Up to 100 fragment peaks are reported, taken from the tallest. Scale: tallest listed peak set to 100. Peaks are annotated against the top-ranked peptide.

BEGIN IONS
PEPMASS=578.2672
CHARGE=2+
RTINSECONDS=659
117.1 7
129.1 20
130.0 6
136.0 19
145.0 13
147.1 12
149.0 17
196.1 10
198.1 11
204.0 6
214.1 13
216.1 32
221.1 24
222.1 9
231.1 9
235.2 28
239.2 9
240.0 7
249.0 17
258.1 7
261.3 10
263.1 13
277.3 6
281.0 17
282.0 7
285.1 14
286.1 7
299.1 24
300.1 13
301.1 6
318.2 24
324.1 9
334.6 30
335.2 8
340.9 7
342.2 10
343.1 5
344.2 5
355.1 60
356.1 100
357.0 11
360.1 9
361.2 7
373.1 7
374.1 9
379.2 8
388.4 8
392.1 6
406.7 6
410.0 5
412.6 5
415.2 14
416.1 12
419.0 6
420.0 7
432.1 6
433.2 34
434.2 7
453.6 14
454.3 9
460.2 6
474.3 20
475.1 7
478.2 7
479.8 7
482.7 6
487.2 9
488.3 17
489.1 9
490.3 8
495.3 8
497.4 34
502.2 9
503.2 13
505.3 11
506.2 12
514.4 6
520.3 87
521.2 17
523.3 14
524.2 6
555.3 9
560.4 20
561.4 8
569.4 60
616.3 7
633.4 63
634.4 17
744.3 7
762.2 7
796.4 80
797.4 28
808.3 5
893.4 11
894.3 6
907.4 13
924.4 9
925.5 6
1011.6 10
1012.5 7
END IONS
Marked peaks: 117.1 = a2; 129.1 = y1-H2O; 136.0 = immonium Y; 145.0 = b2; 147.1 = y1; 204.0 = a3; 214.1 = b3-H2O; 261.3 = y2; 318.2 = y3; 342.2 = b4-H2O; 360.1 = b4; 415.2 = y4-H2O; 433.2 = y4; 434.2 = y4 M+1; 497.4 = y9-H2O²⁺; 502.2 = y5-H2O; 503.2 = y5-NH3; 505.3 = b5-H2O; 506.2 = b5-NH3 or y9²⁺; 520.3 = y5; 521.2 = y5 M+1; 523.3 = b5; 524.2 = b5 M+1; 569.4 = prec-H2O²⁺; 616.3 = y6-NH3; 633.4 = y6; 634.4 = y6 M+1; 796.4 = y7; 797.4 = y7 M+1; 907.4 = y8-NH3; 924.4 = y8; 925.5 = y8 M+1; 1011.6 = y9; 1012.5 = y9 M+1
Proposed peptide: GSSQYISDGNK
Estimated confidence: 99%
Elemental formula: C47H74N14O20 | Monoisotopic mass: 1154.5204 Da | Precursor mass error: -0.5 ppm | Explained intensity: 46% | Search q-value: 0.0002 | Protein: Polysaccharide deacetylase (Ccel_1341, B8I197) | Neutral mass: 1154.520 Da

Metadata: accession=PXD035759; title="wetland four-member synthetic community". Conditions of this sample: organism: Ruminiclostridium cellulolyticum + Desulfovibrio vulgaris + Methanospirillum hungatei + Methanosaeta concilii; strain: H10 + Hildenborough + JF-1 + GP6; material: cells (quad-culture cell pellet); medium: modified VM medium with 10 g/L cellulose. Digestion enzyme: trypsin. Acquisition details: instrument LTQ Orbitrap Elite, fragmentation HCD. Fragment tolerance: 0.5 m/z.